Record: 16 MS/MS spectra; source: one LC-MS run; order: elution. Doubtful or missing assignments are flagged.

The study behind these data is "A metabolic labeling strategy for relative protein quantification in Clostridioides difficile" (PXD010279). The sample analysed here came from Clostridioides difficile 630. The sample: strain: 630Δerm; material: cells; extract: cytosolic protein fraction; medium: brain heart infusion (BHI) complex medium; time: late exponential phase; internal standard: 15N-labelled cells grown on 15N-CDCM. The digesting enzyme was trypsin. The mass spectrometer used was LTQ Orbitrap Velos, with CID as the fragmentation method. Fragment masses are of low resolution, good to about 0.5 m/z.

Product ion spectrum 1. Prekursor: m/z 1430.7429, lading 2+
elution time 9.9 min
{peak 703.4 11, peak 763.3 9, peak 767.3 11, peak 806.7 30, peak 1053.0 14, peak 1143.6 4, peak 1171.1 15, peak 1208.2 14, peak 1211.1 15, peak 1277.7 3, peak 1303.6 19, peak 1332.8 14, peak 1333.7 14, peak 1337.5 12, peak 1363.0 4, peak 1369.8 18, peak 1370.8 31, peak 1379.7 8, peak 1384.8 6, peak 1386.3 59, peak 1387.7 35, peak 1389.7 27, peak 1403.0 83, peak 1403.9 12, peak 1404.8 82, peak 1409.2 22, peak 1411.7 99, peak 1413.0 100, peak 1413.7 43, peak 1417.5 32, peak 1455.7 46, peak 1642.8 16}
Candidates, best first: not identified

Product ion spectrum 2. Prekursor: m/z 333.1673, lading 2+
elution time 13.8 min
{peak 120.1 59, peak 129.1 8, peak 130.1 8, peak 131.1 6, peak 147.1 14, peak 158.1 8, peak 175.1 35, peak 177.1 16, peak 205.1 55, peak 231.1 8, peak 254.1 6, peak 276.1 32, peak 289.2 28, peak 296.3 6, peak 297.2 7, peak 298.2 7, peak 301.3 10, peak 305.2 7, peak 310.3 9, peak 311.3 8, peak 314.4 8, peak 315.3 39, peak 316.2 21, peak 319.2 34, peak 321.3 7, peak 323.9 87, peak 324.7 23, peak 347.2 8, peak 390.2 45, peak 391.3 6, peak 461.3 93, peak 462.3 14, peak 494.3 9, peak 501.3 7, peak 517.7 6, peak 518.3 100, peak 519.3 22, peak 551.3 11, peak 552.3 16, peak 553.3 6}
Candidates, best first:
  FGAAGDK (probable, 85%)
PTMs: none
Backbone bonds with an ion: 5 of 6
Taxon: Clostridioides difficile
Order taken from the database: G5-D6
Identified fragments:
129.1  y1-H2O
147.1  y1
177.1  a2
205.1  b2
231.1  y5++
276.1  b3
319.2  y3
323.9  p-H2O++
347.2  b4
390.2  y4
391.3  y4 iso1
461.3  y5
462.3  y5 iso1
518.3  y6

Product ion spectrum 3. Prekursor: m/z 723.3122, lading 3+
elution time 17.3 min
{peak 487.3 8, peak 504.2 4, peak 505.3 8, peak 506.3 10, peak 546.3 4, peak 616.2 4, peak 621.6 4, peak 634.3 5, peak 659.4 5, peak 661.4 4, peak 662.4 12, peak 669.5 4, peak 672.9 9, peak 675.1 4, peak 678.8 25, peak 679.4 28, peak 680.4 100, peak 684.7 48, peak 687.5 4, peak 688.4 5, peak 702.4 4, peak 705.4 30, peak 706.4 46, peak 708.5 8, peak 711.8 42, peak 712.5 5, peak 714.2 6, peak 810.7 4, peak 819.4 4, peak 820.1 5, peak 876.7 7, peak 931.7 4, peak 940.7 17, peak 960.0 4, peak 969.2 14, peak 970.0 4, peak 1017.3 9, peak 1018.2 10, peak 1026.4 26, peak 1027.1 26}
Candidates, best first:
  EKTGTDENTDSKDSENQGNV (likely, 70%)
Identified fragments:
546.3  b10++
680.4  y19+++
684.7  b19+++
711.8  b13++
819.4  b15++
940.7  b17++
969.2  b18++
1017.3  b19-H2O++ or b19-NH3++
1026.4  b19++

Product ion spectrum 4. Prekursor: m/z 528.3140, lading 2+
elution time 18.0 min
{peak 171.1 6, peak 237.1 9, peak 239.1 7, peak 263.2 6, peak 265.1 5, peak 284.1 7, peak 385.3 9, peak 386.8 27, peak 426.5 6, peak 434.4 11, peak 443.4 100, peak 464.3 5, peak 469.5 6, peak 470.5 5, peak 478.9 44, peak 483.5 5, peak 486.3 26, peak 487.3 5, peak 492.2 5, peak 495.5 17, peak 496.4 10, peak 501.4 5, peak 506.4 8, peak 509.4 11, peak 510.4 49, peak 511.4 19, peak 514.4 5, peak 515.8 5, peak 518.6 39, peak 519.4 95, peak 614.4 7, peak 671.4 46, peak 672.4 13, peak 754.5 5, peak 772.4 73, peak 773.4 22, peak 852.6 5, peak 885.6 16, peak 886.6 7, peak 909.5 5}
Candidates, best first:
  VAITGKPNAGK (confident, 99%)
PTMs: none
Backbone bonds with an ion: 8 of 10
Taxon: Clostridioides difficile
Order taken from the database: P7-A9
Identified fragments:
171.1  b2
385.3  b4
386.8  y8++
434.4  y9-H2O++
443.4  y9++
478.9  y10++
486.3  y5
487.3  y5 iso1
519.4  p-H2O++
614.4  y6
671.4  y7
672.4  y7 iso1
754.5  y8-H2O
772.4  y8
773.4  y8 iso1
852.6  b9
885.6  y9
886.6  y9 iso1
909.5  b10

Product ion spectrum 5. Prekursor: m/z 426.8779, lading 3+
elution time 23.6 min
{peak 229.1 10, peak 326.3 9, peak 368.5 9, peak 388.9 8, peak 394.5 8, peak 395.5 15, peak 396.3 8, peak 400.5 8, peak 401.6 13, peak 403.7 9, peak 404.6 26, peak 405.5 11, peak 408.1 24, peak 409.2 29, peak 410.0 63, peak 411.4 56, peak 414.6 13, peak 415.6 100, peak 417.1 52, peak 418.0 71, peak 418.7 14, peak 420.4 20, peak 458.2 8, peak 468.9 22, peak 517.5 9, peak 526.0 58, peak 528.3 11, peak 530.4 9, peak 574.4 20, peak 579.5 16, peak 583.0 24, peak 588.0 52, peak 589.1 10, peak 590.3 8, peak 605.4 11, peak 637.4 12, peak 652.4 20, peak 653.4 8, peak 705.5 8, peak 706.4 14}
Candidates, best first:
  NNNDYKLNQR (probable, 90%)
PTMs: none
Backbone bonds with an ion: 6 of 9
Taxon: Clostridioides difficile
Order taken from the database: Y5-K6, N8-R10
Identified fragments:
229.1  b2
388.9  y9+++
411.4  y6++
417.1  y3
458.2  b4
468.9  y7++
526.0  y8++
530.4  y4
583.0  y9++

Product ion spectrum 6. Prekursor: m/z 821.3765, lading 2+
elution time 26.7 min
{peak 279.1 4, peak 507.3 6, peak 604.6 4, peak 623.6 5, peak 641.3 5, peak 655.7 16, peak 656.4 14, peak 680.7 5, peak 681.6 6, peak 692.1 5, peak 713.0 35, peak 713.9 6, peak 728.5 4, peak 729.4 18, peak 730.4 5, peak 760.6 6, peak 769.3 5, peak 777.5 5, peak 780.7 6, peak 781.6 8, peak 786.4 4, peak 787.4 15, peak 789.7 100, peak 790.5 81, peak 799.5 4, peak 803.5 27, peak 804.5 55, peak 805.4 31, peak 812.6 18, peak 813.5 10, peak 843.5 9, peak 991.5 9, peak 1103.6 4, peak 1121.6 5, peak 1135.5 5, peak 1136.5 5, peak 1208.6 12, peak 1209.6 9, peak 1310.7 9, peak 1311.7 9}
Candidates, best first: unidentified

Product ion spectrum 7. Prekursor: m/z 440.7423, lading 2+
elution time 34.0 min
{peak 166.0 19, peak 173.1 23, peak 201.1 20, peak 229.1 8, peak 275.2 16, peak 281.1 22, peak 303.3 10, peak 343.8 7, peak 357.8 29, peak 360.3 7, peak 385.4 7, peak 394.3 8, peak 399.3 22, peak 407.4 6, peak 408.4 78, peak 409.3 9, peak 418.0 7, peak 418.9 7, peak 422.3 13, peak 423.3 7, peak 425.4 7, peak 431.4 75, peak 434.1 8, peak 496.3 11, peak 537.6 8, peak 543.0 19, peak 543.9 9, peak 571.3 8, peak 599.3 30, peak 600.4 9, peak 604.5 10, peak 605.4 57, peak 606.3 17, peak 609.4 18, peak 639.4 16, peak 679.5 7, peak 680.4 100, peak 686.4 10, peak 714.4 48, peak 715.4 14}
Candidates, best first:
  SIAIAYDK (likely, 65%)
Identified fragments:
173.1  a2
201.1  b2
385.4  b4
407.4  y3-H2O
425.4  y3
431.4  p-H2O++
496.3  y4
609.4  y5
680.4  y6

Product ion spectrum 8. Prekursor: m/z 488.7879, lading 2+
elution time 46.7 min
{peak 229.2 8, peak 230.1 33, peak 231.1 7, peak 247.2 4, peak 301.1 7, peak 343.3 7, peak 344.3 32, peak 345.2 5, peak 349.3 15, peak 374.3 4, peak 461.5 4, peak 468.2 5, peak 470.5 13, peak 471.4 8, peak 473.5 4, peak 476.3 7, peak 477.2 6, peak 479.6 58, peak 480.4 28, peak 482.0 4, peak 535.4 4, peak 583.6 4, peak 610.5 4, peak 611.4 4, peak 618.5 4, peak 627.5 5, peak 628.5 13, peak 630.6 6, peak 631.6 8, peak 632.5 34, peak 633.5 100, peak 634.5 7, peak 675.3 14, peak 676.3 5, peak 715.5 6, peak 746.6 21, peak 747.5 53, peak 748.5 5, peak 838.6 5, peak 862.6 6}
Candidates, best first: unassigned

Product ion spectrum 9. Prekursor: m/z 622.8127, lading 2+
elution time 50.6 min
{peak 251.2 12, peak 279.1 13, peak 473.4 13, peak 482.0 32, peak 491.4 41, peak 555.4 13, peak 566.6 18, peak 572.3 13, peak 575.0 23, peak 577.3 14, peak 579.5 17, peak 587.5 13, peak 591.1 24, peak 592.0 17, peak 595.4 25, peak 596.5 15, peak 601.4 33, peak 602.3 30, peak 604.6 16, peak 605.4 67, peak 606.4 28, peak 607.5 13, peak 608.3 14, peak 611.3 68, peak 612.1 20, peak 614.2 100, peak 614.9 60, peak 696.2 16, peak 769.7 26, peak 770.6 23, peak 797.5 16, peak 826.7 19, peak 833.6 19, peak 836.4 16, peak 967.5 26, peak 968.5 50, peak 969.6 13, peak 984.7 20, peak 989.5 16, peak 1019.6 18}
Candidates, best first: unassigned

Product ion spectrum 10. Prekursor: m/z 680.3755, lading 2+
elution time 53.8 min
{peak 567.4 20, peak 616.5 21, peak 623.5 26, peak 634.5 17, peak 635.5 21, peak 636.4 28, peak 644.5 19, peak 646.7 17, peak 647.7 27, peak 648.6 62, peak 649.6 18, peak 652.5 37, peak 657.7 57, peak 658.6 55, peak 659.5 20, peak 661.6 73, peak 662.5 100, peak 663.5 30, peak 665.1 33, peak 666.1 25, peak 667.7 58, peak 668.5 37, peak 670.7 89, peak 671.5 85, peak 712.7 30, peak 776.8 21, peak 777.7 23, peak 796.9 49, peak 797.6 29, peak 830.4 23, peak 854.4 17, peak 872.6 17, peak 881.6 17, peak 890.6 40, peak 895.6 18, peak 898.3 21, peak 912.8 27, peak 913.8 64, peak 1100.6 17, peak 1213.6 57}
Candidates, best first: unassigned

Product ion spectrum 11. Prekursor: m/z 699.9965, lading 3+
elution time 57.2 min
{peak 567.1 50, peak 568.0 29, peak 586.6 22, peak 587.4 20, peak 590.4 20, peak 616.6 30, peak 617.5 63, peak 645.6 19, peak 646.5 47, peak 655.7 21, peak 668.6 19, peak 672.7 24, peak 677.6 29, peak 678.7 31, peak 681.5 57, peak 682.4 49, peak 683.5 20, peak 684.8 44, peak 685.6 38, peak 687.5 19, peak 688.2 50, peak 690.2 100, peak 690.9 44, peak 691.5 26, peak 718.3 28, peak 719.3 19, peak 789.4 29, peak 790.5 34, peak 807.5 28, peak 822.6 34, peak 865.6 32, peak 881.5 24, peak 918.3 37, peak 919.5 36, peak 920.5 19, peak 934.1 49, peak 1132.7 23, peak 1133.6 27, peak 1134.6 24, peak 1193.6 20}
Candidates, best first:
  EVQASM[Oxidation]DEIGVGEFATVSGR (possible, 60%)
Identified fragments:
590.4  y6
616.6  b12++
681.5  b13++
790.5  b15++
881.5  b17-H2O++
934.1  b18++

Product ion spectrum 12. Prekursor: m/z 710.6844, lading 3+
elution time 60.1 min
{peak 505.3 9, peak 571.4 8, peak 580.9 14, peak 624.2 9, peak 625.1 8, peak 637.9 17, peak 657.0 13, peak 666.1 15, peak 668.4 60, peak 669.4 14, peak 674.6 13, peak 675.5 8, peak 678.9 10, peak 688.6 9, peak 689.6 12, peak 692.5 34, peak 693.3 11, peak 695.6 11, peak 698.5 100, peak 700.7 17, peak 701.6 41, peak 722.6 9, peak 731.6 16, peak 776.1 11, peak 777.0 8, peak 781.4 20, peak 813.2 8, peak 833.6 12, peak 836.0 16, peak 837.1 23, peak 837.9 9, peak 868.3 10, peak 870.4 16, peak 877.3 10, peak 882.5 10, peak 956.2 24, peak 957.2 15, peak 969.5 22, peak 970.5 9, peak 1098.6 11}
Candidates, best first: no reliable match

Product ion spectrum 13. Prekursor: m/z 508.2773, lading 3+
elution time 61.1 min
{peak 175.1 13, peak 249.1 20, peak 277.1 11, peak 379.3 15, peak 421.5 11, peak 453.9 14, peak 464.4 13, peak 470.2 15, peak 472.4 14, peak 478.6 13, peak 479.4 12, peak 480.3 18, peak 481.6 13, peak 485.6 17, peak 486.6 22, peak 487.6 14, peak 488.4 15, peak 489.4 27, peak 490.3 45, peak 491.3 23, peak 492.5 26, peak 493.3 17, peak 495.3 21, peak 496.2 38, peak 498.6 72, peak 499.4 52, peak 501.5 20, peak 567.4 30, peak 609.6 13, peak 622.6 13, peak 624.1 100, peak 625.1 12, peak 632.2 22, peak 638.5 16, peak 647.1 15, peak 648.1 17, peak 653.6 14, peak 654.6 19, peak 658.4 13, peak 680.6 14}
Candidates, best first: no reliable match

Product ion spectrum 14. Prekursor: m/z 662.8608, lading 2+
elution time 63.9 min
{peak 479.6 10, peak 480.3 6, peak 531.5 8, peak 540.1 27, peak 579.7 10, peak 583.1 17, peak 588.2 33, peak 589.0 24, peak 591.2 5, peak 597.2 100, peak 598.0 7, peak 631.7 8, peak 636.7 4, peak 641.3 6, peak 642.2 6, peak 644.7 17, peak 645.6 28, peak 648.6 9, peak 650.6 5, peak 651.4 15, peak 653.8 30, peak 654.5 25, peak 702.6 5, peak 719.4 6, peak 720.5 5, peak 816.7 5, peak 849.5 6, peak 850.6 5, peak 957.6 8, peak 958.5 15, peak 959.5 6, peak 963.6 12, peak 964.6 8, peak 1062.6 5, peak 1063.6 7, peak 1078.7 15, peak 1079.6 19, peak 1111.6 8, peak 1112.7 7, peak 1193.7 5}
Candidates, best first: unassigned

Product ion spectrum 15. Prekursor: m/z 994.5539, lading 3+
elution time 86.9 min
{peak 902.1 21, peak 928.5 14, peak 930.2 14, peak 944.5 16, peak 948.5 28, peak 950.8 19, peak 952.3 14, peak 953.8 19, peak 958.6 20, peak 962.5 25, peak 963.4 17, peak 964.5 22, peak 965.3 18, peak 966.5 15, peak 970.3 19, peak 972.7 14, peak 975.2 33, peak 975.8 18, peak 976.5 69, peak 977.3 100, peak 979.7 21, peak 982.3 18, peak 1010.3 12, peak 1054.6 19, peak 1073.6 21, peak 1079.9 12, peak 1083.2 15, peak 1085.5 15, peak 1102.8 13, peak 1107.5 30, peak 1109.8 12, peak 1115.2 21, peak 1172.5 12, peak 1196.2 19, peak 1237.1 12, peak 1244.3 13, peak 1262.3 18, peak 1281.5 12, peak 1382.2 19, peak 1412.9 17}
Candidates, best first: unknown

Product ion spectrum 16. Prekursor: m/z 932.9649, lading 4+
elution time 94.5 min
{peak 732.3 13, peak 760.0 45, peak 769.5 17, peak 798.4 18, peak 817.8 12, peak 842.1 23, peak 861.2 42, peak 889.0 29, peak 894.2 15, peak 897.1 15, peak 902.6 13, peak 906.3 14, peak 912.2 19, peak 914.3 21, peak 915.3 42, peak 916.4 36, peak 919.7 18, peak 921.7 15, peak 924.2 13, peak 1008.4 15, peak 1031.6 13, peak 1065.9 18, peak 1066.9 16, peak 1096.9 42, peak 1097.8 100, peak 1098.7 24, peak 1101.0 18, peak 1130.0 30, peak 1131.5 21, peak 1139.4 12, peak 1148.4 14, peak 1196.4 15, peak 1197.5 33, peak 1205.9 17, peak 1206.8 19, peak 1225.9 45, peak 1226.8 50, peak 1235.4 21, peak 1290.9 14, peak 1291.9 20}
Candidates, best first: no confident match